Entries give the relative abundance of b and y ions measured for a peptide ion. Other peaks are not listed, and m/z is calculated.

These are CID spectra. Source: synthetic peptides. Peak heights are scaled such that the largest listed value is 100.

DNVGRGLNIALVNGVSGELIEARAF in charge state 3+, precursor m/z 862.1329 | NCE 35
297.156 1 y5²⁺
300.148 1 b6²⁺
329.146 1 b3
386.167 2 b4
393.224 12 y3
410.240 2 y7²⁺
464.262 13 y4
470.254 5 b9²⁺
503.272 1 y9²⁺
505.773 2 b10²⁺
542.268 3 b5
546.788 2 y10²⁺
562.315 8 b11²⁺
593.304 20 y5
596.322 3 y11²⁺
599.290 6 b6
611.849 12 b12²⁺
668.870 14 b13²⁺
697.381 24 b14²⁺
706.388 19 y6
712.374 7 b7
731.388 6 y14²⁺
746.915 45 b15²⁺
787.930 16 y15²⁺
790.431 40 b16²⁺
818.942 10 b17²⁺
819.472 20 y7
823.449 13 y16²⁺
826.417 17 b8
879.991 3 y17²⁺
883.463 14 b18²⁺
940.005 19 b19²⁺
948.515 3 y8
993.555 1 y19²⁺
996.547 66 b20²⁺
1005.536 16 y9
1010.538 6 b10
1022.065 5 y20²⁺
1061.069 45 b21²⁺
1092.568 14 y10
1096.587 46 b22²⁺
1100.116 6 y21²⁺
1123.622 3 b11
1128.627 5 y22²⁺
1174.638 100 b23²⁺
1178.161 3 y23²⁺
1191.637 2 y11
1210.156 20 b24²⁺
1222.690 4 b12
1248.658 3 y12
1336.733 7 b13
1362.701 1 y13
1393.755 1 b14
1461.770 2 y14
1492.823 1 b15
1579.855 1 b16

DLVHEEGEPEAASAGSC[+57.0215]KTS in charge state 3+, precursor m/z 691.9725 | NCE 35
207.098 2 y2
229.118 1 b2
233.126 1 b4²⁺
248.115 1 y4²⁺
291.631 1 y5²⁺
320.142 1 y6²⁺
328.187 1 b3
335.193 1 y3
355.661 1 y7²⁺
362.169 1 b6²⁺
390.680 2 b7²⁺
399.177 2 y8²⁺
434.695 1 y9²⁺
455.201 1 b8²⁺
465.246 1 b4
470.214 1 y10²⁺
495.223 5 y4
503.727 1 b9²⁺
568.249 5 b10²⁺
582.255 8 y5
583.261 9 y12²⁺
594.288 3 b5
603.767 19 b11²⁺
639.277 65 y6
639.286 65 b12²⁺
647.783 31 y13²⁺
676.293 4 y14²⁺
682.802 26 b13²⁺
710.314 12 y7
718.320 25 b14²⁺
723.331 3 b6
746.831 18 b15²⁺
780.352 4 b7
790.347 11 b16²⁺
797.346 9 y8
805.336 1 y16²⁺
868.383 2 y9
870.362 10 b17²⁺
873.865 2 y17²⁺
909.395 22 b8
923.400 1 y18²⁺
934.410 100 b18²⁺
939.420 1 y10
984.934 67 b19²⁺
1006.448 1 b9
1068.463 1 y11
1135.490 4 b10
1165.515 1 y12
1206.527 2 b11
1277.564 3 b12
1364.596 1 b13
1435.634 1 b14
1579.687 1 b16

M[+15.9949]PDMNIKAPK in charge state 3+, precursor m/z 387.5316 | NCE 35
147.113 9 y1
158.105 2 y3²⁺
222.152 8 y4²⁺
244.166 8 y2
245.095 4 b2
278.694 20 y5²⁺
315.203 21 y3
335.716 44 y6²⁺
360.122 39 b3
401.236 14 y7²⁺
423.696 4 b7²⁺
443.298 11 y4
458.750 45 y8²⁺
459.215 45 b8²⁺
491.163 6 b4
507.276 100 y9²⁺
507.741 100 b9²⁺
556.382 3 y5
605.206 8 b5
670.425 2 y6
718.290 2 b6
801.465 1 y7
846.385 1 b7
916.492 1 y8
917.422 1 b8